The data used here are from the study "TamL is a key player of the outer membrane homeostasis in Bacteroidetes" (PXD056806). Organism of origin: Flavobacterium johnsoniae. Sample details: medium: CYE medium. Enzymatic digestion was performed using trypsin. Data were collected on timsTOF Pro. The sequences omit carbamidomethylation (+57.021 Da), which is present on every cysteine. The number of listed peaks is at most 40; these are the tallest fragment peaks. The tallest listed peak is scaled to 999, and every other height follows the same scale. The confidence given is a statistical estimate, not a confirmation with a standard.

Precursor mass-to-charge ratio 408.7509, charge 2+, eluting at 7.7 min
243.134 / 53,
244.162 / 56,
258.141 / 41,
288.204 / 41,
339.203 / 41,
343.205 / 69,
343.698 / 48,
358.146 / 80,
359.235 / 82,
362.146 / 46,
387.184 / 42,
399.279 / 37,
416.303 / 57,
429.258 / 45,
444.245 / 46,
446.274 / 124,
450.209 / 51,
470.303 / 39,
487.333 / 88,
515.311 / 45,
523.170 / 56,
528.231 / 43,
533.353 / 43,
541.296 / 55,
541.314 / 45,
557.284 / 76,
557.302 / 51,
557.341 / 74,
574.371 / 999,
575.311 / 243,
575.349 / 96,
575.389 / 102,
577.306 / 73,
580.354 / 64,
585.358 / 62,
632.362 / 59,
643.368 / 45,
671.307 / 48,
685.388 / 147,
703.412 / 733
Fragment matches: 416.303 -> y3 | 487.333 -> y4 | 574.371 -> y5 | 703.412 -> y6 | 243.134 -> b2 | 470.303 -> y4-NH3 | 557.341 -> y5-NH3 | 685.388 -> y6-H2O | 343.205 -> y6-H2O++ | 343.698 -> y6-NH3++
Peptide candidates:
1) IESALRK | 40%
2) IESAKIR | 20%
The fragments do not clearly separate these candidates.